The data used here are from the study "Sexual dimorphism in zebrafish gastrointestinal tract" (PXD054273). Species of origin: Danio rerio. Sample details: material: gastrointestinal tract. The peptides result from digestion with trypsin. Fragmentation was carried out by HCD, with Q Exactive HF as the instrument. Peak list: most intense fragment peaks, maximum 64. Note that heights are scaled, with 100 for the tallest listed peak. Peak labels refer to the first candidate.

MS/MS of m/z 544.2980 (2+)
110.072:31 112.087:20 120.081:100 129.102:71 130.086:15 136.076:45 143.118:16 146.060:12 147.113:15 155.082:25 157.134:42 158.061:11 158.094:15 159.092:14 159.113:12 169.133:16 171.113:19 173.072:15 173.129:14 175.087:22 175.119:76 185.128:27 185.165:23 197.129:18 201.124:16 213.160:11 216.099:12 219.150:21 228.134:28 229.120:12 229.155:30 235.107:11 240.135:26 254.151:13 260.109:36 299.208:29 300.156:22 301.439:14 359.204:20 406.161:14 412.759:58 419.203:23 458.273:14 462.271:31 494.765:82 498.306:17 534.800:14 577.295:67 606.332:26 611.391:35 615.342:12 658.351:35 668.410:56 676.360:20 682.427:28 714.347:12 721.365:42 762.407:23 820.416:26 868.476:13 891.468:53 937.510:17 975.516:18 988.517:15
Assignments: {"Imm-R-NH3": 112.087, "Imm-F": 120.081, "y1-NH3": 158.094, "a2": 169.133, "y1": 175.119, "b2": 197.129, "b3": 254.151, "y9++": 494.765, "y5": 606.332, "y6": 721.365, "y8": 891.468, "y9": 988.517}
Match: VPGIDFNAVR, 99%
Calculated mass: 1086.5822 Da; Precursor mass error: -0.7 ppm; Matched intensity: 28%; Bonds covered: 6 of 9; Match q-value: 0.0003; Protein match: HECT and RLD domain-containing E3 ubiquitin protein ligase 3 (herc3, B8JLD4); Stretches of unproven order: F6-V9